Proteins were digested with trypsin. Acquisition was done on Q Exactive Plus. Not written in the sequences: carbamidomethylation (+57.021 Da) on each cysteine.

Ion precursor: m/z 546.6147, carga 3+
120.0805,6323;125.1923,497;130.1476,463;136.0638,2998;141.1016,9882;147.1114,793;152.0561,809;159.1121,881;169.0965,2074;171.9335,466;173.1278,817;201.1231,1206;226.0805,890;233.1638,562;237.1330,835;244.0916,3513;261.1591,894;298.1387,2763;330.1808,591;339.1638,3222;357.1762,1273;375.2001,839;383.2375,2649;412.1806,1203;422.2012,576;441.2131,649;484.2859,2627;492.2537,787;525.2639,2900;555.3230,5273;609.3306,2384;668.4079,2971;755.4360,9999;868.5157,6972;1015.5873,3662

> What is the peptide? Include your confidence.
S(+79.97)VENLFLSLATHVK
Assignment confidence: 0.99
Next best: n/a

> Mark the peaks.
147.1114 [y1], 383.2375 [y3], 484.2859 [y4], 555.3230 [y5], 668.4079 [y6], 755.4360 [y7], 868.5157 [y8], 1015.5873 [y9], 169.0965 [b2-H3PO4], 298.1387 [b3-H3PO4], 412.1806 [b4-H3PO4], 525.2639 [b5-H3PO4], 173.1278 [int. LS-CO], 201.1231 [int. LS], 226.0805 [int. EN-H2O], 233.1638 [int. LF-CO], 237.1330 [int. HV], 244.0916 [int. EN], 261.1591 [int. LF], 339.1638 [int. ENL-H2O], 357.1762 [int. ENL], 375.2001 [int. NLF], 120.0805 [imm. F]

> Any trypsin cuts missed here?
No missed cleavages.